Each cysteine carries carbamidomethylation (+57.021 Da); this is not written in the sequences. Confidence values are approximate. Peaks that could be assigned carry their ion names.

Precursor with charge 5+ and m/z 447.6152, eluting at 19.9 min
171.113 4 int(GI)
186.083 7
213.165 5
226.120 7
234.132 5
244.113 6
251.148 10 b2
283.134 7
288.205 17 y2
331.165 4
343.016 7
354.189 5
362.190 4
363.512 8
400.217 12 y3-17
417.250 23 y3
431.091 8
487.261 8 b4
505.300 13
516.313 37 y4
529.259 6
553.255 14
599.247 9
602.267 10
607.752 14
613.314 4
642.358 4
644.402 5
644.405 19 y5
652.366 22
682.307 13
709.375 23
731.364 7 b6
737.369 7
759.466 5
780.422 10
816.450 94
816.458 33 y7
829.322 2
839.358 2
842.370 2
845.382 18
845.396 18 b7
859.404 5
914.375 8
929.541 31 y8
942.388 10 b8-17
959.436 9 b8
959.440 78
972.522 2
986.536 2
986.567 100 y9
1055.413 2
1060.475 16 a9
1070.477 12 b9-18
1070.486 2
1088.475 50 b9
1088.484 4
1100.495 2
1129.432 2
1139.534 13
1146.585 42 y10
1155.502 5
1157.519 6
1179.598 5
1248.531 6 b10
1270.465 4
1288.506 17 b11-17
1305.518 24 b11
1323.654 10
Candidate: LHVHDENNECGIGDKVEIR
Probability: 0.99
PTMs: only the fixed ones | Calculated monoisotopic mass: 2233.0546 Da | Error: -6.7 ppm | Bond coverage: 13 of 18 | Protein's organism: Klebsiella pneumoniae | Residues the ladder does not order: L1-H2, V3-H4, D5-E6, G13-D14, I18-R19

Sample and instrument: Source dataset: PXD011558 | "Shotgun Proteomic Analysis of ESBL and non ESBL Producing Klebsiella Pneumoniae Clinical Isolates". Source species: Klebsiella pneumoniae subsp. pneumoniae KP5-1. Proteins reduced with DTT, alkylated with iodoacetamide and digested overnight with trypsin at 37°C; analysed by shotgun LC-MS/MS on a TripleTOF 5600. Protein digestion was performed with trypsin. Acquired on TripleTOF 5600.